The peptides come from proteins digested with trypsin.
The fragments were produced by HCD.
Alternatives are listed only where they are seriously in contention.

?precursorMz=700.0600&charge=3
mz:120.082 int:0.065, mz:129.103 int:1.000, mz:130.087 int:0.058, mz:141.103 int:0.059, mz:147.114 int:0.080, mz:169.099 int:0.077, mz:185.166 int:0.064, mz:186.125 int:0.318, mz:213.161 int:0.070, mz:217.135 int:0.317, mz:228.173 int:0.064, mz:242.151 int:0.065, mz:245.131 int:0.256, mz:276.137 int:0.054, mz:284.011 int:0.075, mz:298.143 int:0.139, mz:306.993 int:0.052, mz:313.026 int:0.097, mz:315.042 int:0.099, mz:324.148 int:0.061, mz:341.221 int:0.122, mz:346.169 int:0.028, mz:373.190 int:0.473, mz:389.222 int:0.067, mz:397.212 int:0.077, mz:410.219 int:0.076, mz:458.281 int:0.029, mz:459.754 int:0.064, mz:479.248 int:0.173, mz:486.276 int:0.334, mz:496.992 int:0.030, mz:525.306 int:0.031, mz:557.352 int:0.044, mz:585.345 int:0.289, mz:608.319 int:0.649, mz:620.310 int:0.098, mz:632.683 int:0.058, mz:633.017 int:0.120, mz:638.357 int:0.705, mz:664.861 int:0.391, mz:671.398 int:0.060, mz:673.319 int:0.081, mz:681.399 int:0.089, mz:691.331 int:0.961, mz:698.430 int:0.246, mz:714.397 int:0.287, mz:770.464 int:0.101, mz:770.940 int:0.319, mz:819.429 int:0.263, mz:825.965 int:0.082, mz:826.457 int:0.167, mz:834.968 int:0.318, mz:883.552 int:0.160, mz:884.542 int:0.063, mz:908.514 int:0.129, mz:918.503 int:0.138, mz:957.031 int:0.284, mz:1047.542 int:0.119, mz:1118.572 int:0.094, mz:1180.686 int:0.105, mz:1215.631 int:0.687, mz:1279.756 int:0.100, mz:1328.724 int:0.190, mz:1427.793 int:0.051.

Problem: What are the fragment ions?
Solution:
  120.08 imm F
  129.10 y_1-H2O
  130.09 y_1-NH3
  147.11 y_1
  169.10 b_2-NH3
  185.17 LV-CO internal
  186.13 b_2
  213.16 LV internal
  217.14 PF-CO internal
  228.17 VK internal
  242.15 QL internal
  245.13 PF internal
  276.14 FQ internal
  298.14 PAE internal
  341.22 QLV internal
  346.17 y_7++
  373.19 PFQ internal
  389.22 FQL internal
  397.21 PAEV internal
  410.22 y_8++
  459.75 y_9++
  479.25 y_5
  486.28 PFQL internal
  525.31 PAEVK internal
  585.35 PFQLV internal
  608.32 y_12++
  638.36 y_18+++
  664.86 y_13++
  671.40 b_6
  673.32 y_7-H2O
  691.33 y_7
  698.43 PFQLVL internal
  714.40 y_14++
  770.46 b_7
  770.94 y_15++
  819.43 y_8
  825.97 y_16-H2O++
  826.46 y_16-NH3++
  834.97 y_16++
  883.55 b_8
  908.51 y_17++
  918.50 y_9
  957.03 y_18++
  1047.54 y_10
  1118.57 y_11
  1180.69 b_11
  1215.63 y_12
  1279.76 b_12
  1328.72 y_13
  1427.79 y_14

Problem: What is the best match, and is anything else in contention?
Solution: GKPFQLVLPAEVKPDSSSAK
Probability: 0.99